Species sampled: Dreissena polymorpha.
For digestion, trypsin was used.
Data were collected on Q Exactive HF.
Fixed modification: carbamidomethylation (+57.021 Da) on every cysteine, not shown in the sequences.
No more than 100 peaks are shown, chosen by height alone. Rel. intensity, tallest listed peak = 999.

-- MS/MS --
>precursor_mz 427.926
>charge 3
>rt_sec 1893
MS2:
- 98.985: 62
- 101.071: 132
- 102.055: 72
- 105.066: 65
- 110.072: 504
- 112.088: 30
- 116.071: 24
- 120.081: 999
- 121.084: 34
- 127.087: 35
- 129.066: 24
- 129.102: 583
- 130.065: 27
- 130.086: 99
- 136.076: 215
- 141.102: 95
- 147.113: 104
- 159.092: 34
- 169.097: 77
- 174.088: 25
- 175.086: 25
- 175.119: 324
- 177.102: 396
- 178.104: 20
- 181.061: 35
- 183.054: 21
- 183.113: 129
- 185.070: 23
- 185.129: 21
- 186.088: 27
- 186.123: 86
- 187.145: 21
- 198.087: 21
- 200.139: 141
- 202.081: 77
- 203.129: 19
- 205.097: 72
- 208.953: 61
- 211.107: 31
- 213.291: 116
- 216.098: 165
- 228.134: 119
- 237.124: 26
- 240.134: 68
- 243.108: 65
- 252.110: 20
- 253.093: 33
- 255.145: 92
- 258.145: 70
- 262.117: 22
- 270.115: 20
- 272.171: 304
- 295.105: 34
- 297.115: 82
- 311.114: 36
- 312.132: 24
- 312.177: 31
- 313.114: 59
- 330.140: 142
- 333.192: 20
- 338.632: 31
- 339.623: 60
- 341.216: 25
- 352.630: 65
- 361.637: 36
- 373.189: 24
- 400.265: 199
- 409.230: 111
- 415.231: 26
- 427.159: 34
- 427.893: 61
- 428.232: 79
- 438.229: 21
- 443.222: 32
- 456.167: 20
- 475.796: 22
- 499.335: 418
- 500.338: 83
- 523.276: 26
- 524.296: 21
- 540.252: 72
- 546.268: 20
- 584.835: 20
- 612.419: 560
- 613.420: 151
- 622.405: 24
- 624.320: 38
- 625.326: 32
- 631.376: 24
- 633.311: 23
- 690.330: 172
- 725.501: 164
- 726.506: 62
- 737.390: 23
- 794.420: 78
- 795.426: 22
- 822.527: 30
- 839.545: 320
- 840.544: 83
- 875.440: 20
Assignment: INSQNIIVKPR
Reliability: near certain
PTMs: none | Monoisotopic mass: 1280.7565 Da | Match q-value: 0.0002 | Source protein: Speckle targeted PIP5K1A-regulated poly(A) polymerase (DPMN_106336, A0A9D4K4Y5) | Position in protein: 107-117 | Organism: Dreissena polymorpha | Measured neutral mass: 1280.756 Da
Peak identities:
101.071 immonium Q
112.088 immonium R-NH3
175.119 y(1)+
200.139 a(2)+
211.107 b(2)-NH3+
228.134 b(2)+
255.145 y(2)-NH3+
272.171 y(2)+
312.132 int(NSQ-H2O)
330.140 int(NSQ)
341.216 int(NII)
400.265 y(3)+
415.231 a(4)+
443.222 b(4)+
475.796 y(8)-NH3++
499.335 y(4)+
500.338 y(4)+ isotope
612.419 y(5)+
613.420 y(5)+ isotope
725.501 y(6)+
726.506 y(6)+ isotope
839.545 y(7)+
840.544 y(7)+ isotope